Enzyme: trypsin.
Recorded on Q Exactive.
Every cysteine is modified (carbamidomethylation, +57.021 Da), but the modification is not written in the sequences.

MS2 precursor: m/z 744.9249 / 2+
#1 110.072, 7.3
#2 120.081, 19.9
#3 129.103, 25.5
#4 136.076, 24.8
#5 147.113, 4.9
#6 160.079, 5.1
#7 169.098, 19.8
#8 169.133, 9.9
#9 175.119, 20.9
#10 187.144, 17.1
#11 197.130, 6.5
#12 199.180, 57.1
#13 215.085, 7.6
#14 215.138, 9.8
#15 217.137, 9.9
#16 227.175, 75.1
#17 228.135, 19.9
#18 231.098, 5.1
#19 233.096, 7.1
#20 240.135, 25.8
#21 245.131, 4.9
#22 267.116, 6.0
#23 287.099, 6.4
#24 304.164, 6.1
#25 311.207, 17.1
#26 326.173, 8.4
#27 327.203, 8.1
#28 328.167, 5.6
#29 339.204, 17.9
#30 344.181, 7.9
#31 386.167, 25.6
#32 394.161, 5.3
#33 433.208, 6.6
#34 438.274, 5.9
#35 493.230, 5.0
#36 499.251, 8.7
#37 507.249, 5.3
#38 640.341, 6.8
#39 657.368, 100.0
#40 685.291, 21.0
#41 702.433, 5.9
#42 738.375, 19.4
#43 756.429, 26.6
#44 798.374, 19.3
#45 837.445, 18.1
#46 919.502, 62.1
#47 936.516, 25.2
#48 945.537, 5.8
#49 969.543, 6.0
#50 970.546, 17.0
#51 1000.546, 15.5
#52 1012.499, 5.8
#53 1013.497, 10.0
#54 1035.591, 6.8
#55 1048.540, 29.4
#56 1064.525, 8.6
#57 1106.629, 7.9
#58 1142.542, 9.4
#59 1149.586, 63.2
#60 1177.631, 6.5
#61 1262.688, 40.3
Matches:
- IIITEYVPNGTLR, 0.99
Modifications: none
Formula: C68H113N17O20
Mass error: +0.3 ppm
Explained intensity: 55%
Bond coverage: 7 of 12
Order taken from the database: P8-L12
Annotated peaks: 175.119 is y1 +R | 657.368 is y6 | 756.429 is y7 +V | 919.502 is y8 +Y | 1048.540 is y9 +E | 1149.586 is y10 +T | 1262.688 is y11 +I | 227.175 is b2 +II | 640.341 is y6-NH3 | 199.180 is a2 | 169.133 is int(VP-CO) | 187.144 is int(IT-CO) | 197.130 is int(VP) | 215.138 is int(IT) | 231.098 is int(TE) | 326.173 is int(ITE-H2O) | 344.181 is int(ITE) | 394.161 is int(TEY) | 493.230 is int(TEYV) | 136.076 is immonium Y